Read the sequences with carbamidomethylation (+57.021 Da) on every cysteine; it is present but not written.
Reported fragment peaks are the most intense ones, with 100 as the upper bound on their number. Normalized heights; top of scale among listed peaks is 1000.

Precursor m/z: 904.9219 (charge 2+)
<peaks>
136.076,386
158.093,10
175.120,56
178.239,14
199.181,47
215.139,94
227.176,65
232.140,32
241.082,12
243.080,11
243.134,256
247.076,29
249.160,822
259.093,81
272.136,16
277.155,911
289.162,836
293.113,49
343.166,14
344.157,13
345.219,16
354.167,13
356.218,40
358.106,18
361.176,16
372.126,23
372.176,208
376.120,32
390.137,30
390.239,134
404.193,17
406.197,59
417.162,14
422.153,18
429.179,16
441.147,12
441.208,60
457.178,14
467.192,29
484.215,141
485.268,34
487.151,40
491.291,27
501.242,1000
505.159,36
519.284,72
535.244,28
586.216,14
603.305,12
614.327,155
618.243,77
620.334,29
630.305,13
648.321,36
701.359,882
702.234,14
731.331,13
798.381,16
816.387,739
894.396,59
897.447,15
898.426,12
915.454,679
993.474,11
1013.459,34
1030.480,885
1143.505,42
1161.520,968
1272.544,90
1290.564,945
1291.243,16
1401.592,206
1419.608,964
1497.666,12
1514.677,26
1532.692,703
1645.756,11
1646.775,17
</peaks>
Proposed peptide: YLLEEMDVDSLPDGGR, probability 0.99
Mods: none; Theoretical neutral mass: 1807.8298 Da; Explained intensity: 95%; Species: Trichoplusia ni; Measured neutral mass: 1807.829 Da
Peak identities:
| m/z | ion |
|---|---|
| 175.120 | y1 |
| 232.140 | y2 |
| 289.162 | y3 |
| 404.193 | y4 |
| 501.242 | y5 |
| 614.327 | y6 |
| 701.359 | y7 |
| 816.387 | y8 |
| 915.454 | y9 |
| 1030.480 | y10 |
| 1161.520 | y11 |
| 1290.564 | y12 |
| 1419.608 | y13 |
| 1532.692 | y14 |
| 277.155 | b2 |
| 390.239 | b3 |
| 519.284 | b4 |
| 648.321 | b5 |
| 894.396 | b7 |
| 158.093 | y1-NH3 |
| 272.136 | y3-NH3 |
| 484.215 | y5-NH3 |
| 798.381 | y8-H2O |
| 897.447 | y9-H2O |
| 898.426 | y9-NH3 |
| 1013.459 | y10-NH3 |
| 1143.505 | y11-H2O |
| 1272.544 | y12-H2O |
| 1401.592 | y13-H2O |
| 1514.677 | y14-H2O |
| 249.160 | a2 |
| 491.291 | a4 |
| 620.334 | a5 |
| 199.181 | internal LL-CO |
| 215.139 | internal LE-CO |
| 227.176 | internal LL |
| 241.082 | internal EE-H2O |
| 243.134 | internal LE |
| 247.076 | internal MD |
| 259.093 | internal EE |
| 354.167 | internal LEE-H2O |
| 356.218 | internal LLE |
| 358.106 | internal EMD-H2O |
| 372.126 | internal EEM-H2O |
| 372.176 | internal LEE |
| 376.120 | internal EMD |
| 390.137 | internal EEM |
| 417.162 | internal DVDS |
| 505.159 | internal EEMD |
| 136.076 | immonium Y |

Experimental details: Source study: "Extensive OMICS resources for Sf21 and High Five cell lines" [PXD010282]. Species listed for the study: Spodoptera frugiperda and Trichoplusia ni. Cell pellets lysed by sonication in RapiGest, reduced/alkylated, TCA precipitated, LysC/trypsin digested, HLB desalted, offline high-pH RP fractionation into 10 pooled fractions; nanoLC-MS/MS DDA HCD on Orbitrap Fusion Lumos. Recorded for this sample: strain: High Five; material: cells; extract: tryptic peptides, high pH reversed-phase prefractionated; method: MaxQuant Andromeda peak list, HCD FTMS. Enzyme used for proteolysis: trypsin. Fragment m/z values are singly charged equivalents where a charge could be assigned, and as recorded otherwise.